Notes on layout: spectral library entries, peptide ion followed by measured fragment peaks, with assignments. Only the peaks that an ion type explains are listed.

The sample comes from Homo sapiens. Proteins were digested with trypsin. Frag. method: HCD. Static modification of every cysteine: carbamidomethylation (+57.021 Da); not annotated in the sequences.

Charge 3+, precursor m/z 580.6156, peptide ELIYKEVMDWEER
136.08 = 39 = immonium Y
159.09 = 35 = immonium W
175.12 = 40 = y1
215.14 = 84 = a2
225.12 = 10 = b2-H2O
243.13 = 9 = b2
286.15 = 46 = y2-H2O
292.17 = 25 = YK internal
304.16 = 66 = y2
338.21 = 8 = b3-H2O
421.21 = 21 = YKE internal
433.20 = 64 = y3
501.27 = 10 = b4-H2O
520.28 = 9 = YKEV internal
611.28 = 8 = y9^2+
619.28 = 100 = y4
734.31 = 84 = y5
758.41 = 19 = b6-H2O
865.35 = 34 = y6
964.42 = 33 = y7
1093.46 = 36 = y8
Chance of being right: 99%

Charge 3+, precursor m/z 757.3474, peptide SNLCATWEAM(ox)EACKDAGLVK
129.10 = 27 = y1-H2O
130.09 = 13 = y1-NH3
147.11 = 27 = y1
159.09 = 27 = immonium W
185.06 = 12 = b2-NH3
200.14 = 21 = NL-CO internal
202.08 = 100 = b2
228.13 = 13 = NL internal
246.18 = 14 = y2
315.17 = 31 = b3
333.12 = 11 = CAT internal
487.33 = 16 = y5
780.38 = 11 = y14-CH4SO^2+
812.38 = 15 = y14^2+
862.91 = 16 = y15^2+
890.48 = 10 = y8
898.42 = 17 = y16^2+
961.52 = 12 = y9
1090.56 = 11 = y10
1308.63 = 11 = y12
Chance of being right: 99%